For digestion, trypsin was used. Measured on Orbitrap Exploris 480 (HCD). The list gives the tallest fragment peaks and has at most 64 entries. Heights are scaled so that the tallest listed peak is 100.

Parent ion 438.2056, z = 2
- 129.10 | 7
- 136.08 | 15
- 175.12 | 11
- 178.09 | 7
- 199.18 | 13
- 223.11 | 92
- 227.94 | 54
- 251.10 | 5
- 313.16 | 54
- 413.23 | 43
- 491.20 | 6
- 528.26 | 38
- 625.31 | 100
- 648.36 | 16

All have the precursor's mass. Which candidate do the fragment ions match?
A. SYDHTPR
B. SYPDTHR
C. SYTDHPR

B
The number of matched b and y ions is 4 for A, 6 for B and 4 for C.

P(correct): 98%
Fragment assignments: 175.12 (y1+); 413.23 (y3+); 528.26 (y4+); 625.31 (y5+); 313.16 (y5++); 251.10 (b2+); 223.11 (a2+); 136.08 (imm Y)